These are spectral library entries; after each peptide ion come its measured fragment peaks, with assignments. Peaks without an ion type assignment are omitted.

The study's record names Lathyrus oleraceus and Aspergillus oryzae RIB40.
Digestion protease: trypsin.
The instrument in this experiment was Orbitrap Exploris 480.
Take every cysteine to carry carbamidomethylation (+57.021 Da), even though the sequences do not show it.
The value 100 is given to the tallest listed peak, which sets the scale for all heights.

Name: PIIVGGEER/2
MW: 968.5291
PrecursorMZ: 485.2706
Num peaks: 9
175.119 19 y1
183.149 92 a2
211.144 66 b2
304.163 13 y2
324.230 14 b3
547.250 45 y5
646.317 62 y6
759.401 100 y7
872.483 15 y8
Match confidence: 0.99

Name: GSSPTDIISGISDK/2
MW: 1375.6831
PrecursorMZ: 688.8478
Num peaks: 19
129.103 46 y1-H2O
130.087 23 y1-NH3
147.113 49 y1
214.083 49 b3-H2O
244.130 22 y2-H2O
262.140 80 y2
314.137 44 internal PTD
349.174 72 y3
401.167 33 internal SPTD
427.220 23 internal PTDI
519.277 30 y5
564.797 13 y11-NH3++
573.308 39 y11++
606.312 94 y6
616.829 16 y12++
719.399 100 y7
947.517 44 y9
1048.556 42 y10
1145.606 20 y11
Match confidence: 0.99

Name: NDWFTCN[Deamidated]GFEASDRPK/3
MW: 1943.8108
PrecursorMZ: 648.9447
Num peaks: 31
120.081 77 imm. F
129.103 5 y1-H2O
133.043 15 imm. C(cam)
147.113 7 y1
159.092 100 imm. W
202.082 25 a2
213.051 7 b2-NH3
221.128 7 internal FT-CO
230.078 47 b2
249.124 8 internal FT
262.086 11 internal TC
274.118 11 internal DW-CO
302.114 8 internal DW
399.133 8 b3-NH3
400.268 22 y3
401.708 6 y7++
416.157 34 b3
503.750 8 y9++
602.329 28 y5
641.280 31 y11++
656.343 6 y6-NH3
673.363 44 y6
682.809 11 y12-H2O++
691.811 47 y12++
756.832 8 y13-NH3++
765.341 48 y13++
784.407 9 y7-H2O
802.407 34 y7
858.383 14 y14++
1006.494 33 y9
1121.527 33 y10
Match confidence: 0.99